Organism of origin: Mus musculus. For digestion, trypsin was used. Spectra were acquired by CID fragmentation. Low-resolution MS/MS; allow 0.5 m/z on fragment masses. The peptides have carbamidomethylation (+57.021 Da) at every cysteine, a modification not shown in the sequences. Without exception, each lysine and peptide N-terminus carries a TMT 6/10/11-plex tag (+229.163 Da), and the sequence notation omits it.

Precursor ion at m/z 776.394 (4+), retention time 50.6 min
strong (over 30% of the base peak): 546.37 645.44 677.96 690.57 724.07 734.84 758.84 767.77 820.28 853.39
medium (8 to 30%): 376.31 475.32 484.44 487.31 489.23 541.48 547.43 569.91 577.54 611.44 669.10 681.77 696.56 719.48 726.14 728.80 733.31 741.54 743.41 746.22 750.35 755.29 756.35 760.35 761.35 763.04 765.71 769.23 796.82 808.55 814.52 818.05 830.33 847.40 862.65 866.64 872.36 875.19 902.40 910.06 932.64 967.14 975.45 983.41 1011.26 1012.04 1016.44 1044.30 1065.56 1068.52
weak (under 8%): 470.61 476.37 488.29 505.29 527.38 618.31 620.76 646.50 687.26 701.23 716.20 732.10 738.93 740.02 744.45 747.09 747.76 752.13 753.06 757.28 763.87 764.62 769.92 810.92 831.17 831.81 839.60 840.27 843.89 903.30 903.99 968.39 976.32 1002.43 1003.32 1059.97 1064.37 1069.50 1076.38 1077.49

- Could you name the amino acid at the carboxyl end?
  The residue is lysine (K).

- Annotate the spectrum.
  376.31: y1 +K, 489.23: y2 +L, 546.37: y3 +G, 645.44: y4 +V, 1016.44: y7 +NQE, 875.19: y14^2, 932.64: y15^2 +D, 1068.52: y18^2 +NGT, 758.84: y19^3 +H, 487.31: b2 +EQ, 830.33: b5 +LTE, 484.44: b6^2 +H, 541.48: b7^2 +N, 569.91: b8^2 +G, 677.96: b10^2 +TD, 734.84: b11^2 +N, 862.65: b14^2 +SPA, 975.45: b16^2 +PE, 1044.30: b17^2 +H, 820.28: b20^3 +NQE, 818.05: y13^2 or b13-H2O^2, 853.39: b21^3 or b14-H2O^2, 547.43: y3 iso1, 646.50: y4 iso1, 831.17: b5 iso1

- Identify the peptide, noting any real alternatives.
  EQLTEHNGTDNSPAPEHNQEVGLK - confident, 99%

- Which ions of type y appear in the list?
  y1, y2, y3, y4, y7, y14, y15, y18 and y19.

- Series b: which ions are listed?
  b2, b5, b6, b7, b8, b10, b11, b14, b16, b17 and b20.